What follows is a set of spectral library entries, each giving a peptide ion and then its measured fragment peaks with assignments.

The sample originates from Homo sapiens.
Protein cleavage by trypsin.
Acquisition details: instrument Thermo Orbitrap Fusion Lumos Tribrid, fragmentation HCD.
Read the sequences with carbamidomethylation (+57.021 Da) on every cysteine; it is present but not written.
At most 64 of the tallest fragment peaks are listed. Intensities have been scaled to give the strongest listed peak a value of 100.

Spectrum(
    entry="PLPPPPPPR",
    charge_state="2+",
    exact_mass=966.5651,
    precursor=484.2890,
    MZ=np.array([120.080, 249.123, 690.365, 86.096, 175.118, 689.363, 330.694, 563.328, 282.168, 431.279, 102.055, 430.277, 277.118, 561.324, 317.192, 560.321, 819.407, 466.277, 110.071, 183.149, 186.091, 84.044, 98.060, 379.221, 688.359, 660.381, 259.092, 136.075, 126.055, 246.155, 233.642, 559.318, 158.092, 229.129, 195.112, 241.081, 300.165, 672.351, 211.144, 167.117, 671.349, 801.395, 757.435, 147.112, 369.224, 260.196, 191.081, 355.168, 232.140, 818.404, 372.175, 129.102, 231.096, 380.145, 173.128, 542.310, 617.307, 115.086, 143.117, 120.089, 354.165, 213.087, 178.271, 197.128]),
    intensity=np.array([100, 25, 23, 20, 16, 15, 14, 13, 12, 10, 9, 9, 8, 8, 8, 8, 7, 7, 6, 6, 6, 6, 6, 6, 5, 5, 5, 5, 5, 4, 4, 4, 4, 4, 3, 3, 3, 3, 3, 3, 3, 2, 2, 2, 2, 2, 2, 2, 2, 2, 2, 2, 2, 2, 2, 2, 2, 2, 2, 2, 2, 2, 1, 1]),
    annotation=["", "", "", "imm(L/I)", "y1", "", "y6++", "y5", "y5++", "", "", "", "", "", "", "", "", "y4", "", "a2", "", "", "", "y7++", "", "y6", "", "", "", "", "y4++", "", "y1-NH3", "", "", "", "", "", "b2", "", "", "", "y7", "", "y3", "", "", "", "", "", "", "", "", "", "", "", "", "", "", "", "", "", "", ""]
)
Posterior probability: 99%

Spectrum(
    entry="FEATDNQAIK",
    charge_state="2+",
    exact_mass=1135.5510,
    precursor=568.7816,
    MZ=np.array([120.080, 249.123, 133.043, 550.175, 280.096, 341.091, 271.085, 244.165, 277.118, 289.096, 129.065, 272.069, 860.447, 243.090, 171.076, 146.092, 442.139, 262.085, 147.112, 213.086, 449.127, 431.116, 84.044, 789.410, 244.074, 86.096, 530.220, 186.091, 326.170, 573.335, 102.055, 357.249, 181.060, 129.102, 688.364, 403.121, 513.196, 331.234, 432.107, 429.172, 178.272, 128.081, 601.258, 101.071, 584.232, 261.102, 263.068, 180.076, 440.126, 250.081, 84.081, 226.154, 130.086, 110.070, 260.197, 321.068, 116.016, 120.091, 314.145, 155.081, 198.087, 404.112, 459.293, 348.155]),
    intensity=np.array([100, 51, 41, 35, 33, 31, 26, 26, 25, 23, 20, 19, 17, 16, 14, 12, 12, 11, 11, 11, 10, 10, 10, 9, 9, 9, 8, 8, 8, 8, 7, 7, 6, 6, 6, 6, 6, 5, 5, 5, 5, 5, 5, 5, 5, 5, 5, 5, 4, 4, 4, 4, 4, 4, 3, 3, 3, 3, 3, 3, 3, 3, 3, 3]),
    annotation=["imm(F)", "a2", "", "", "", "", "", "", "b2", "", "", "", "y8", "", "", "", "", "", "y1", "", "", "", "imm(E-H2O)", "y7", "", "imm(L/I)", "", "", "", "y5", "imm(E)", "", "", "y1-H2O", "y6", "", "", "y3", "", "int DNQA", "", "", "", "imm(Q)", "", "", "", "", "", "", "imm(K-NH3)", "", "y1-NH3", "", "y2", "", "", "", "int NQA", "", "", "", "y4", "b3"]
)
Posterior probability: 99%